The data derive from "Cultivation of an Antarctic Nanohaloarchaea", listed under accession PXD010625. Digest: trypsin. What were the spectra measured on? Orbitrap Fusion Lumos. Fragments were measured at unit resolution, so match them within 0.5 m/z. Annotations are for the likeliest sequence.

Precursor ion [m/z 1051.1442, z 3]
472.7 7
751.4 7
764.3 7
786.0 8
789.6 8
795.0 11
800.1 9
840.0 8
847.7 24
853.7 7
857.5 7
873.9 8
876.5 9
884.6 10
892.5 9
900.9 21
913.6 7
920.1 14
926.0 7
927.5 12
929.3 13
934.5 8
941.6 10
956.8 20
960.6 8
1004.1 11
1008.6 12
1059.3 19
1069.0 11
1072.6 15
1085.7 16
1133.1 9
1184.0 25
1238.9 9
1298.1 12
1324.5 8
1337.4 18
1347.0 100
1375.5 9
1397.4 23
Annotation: 472.7 y8++; 795.0 y14++; 960.6 y17++ +TET; 1004.1 y18++ +S; 1133.1 y20++ +EE; 1184.0 y21++ +T; 789.6 y21+++; 1298.1 y23++ +TQ; 1397.4 y25++ +TP; 840.0 b15++; 927.5 y8-NH3; 786.0 y14-H2O++; 1347.0 y24++ or b25++
Match: (ac)-STQTPTQTEESTETDAETEVPSKGDERR (90%)
Modifications: acetylation on the N-terminus
Chemical formula: C125H203N37O58
Calculated mass: 3150.4073 Da
Backbone bonds with an ion: 9 of 27
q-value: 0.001
Residues the ladder does not order: S1-Q3, T4-P5, T6-Q7, T12-T14, A16-V20, P21-R28